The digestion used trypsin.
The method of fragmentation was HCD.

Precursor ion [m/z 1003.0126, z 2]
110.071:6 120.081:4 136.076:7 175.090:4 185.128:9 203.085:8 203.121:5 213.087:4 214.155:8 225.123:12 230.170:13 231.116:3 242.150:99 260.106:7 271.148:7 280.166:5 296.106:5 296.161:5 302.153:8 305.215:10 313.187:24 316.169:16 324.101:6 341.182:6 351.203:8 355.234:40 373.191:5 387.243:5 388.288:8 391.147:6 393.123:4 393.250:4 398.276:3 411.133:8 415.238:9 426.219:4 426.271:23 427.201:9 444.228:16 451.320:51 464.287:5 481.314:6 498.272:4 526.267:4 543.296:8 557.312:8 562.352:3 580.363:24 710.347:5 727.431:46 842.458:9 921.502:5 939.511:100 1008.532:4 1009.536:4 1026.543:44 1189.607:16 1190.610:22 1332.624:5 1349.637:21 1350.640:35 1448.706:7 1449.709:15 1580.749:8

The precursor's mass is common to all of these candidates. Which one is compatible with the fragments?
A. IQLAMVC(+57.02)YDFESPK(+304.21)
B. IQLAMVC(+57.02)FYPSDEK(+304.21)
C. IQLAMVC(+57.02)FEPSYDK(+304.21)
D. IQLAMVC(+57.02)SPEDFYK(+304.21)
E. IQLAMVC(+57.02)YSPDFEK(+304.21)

E; IQLAMVC(+57.02)YSPDFEK(+304.21). Match counts for b and y ions: 9 for A, 9 for B, 8 for C, 8 for D and 13 for E.

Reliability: confident, 99%
Fragment matches: y5 at 939.511; b2 at 242.150; y1 at 451.320; y3 at 727.431; y6 at 1026.543; b3 at 355.234; y2 at 580.363; int(QLA) at 313.187; b4 at 426.271; y7 M+1 at 1190.610; y8 at 1349.637; int(LAM) at 316.169; y7 at 1189.607; int(QLAM) at 444.228; b2-NH3 at 225.123; intact tag at 305.215; y4 at 842.458; int(LA) at 185.128; int(LAMV) at 415.238; int(AMV) at 302.153; a2 at 214.155; b5 at 557.312; int(AM) at 203.085; int(C(+57.02)YS) at 411.133; y9 at 1448.706; imm(Y) at 136.076; int(VC(+57.02)) at 260.106; int(C(+57.02)Y) at 324.101; int(MVC(+57.02)) at 391.147; int(C(+57.02)Y-CO) at 296.106; int(MV-CO) at 203.121; y5-H2O at 921.502; imm(F) at 120.081; int(AM-CO) at 175.090; int(PD) at 213.087; y6-H2O M+1 at 1009.536; int(C(+57.02)YS-H2O) at 393.123; y6-H2O at 1008.532; y2-H2O at 562.352; a4 at 398.276; int(MV) at 231.116